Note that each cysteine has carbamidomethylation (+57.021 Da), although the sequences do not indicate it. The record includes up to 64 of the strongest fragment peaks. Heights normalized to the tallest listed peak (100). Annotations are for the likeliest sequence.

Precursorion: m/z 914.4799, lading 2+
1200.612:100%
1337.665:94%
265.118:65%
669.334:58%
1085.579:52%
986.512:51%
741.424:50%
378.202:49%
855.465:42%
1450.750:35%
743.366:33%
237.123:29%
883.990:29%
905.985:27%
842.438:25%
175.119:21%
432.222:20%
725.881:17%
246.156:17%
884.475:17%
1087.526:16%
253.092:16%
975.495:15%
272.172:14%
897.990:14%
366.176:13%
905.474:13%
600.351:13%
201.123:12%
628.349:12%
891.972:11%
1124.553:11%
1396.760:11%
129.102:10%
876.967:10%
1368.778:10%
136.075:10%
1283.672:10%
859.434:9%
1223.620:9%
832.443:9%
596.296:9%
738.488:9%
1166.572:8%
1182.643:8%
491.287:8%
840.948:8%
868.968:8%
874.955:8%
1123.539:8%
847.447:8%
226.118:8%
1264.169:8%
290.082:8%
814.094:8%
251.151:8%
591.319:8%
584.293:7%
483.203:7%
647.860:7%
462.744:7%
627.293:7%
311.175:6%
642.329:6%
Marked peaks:
m/z 175.119: y1 +R
m/z 246.156: y2 +A
m/z 432.222: y4 +GE
m/z 741.424: y7 +PVI
m/z 855.465: y8 +N
m/z 986.512: y9 +M
m/z 1085.579: y10 +V
m/z 1200.612: y11 +D
m/z 1337.665: y12 +H
m/z 669.334: y12(2+)
m/z 1450.750: y13 +L
m/z 725.881: y13(2+)
m/z 265.118: b2 +TY
m/z 378.202: b3 +I
m/z 491.287: b4 +L
m/z 628.349: b5 +H
m/z 743.366: b6 +D
m/z 842.438: b7 +V
m/z 1087.526: b9 +MN
m/z 642.329: b11(2+) +PV
m/z 1166.572: b10-H2O
m/z 237.123: a2
m/z 600.351: a5
m/z 905.474: precursor-H2O(2+)
m/z 251.151: internal LH
m/z 253.092: internal HD
m/z 366.176: internal LHD
m/z 483.203: internal HDVM
m/z 136.075: imm. Y
Candidates, best first:
- TYILHDVMNPVIGEAR (secure, 99%)
PTMs: none
Theoretical neutral mass: 1826.9349 Da
Precursor error: +5.7 ppm
Intensity explained: 71%
Bond coverage: 12 of 15
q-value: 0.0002
Measured neutral mass: 1826.945 Da
Order taken from the database: T1-Y2, P10-V11, G13-E14

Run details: Species in the dataset: Anaerostipes caccae and Pseudoramibacter alactolyticus. Conditions of this sample: material: cells; time: mid-exponential phase. The protein sample was treated with trypsin for digestion. Spectra were recorded on Q Exactive using HCD fragmentation.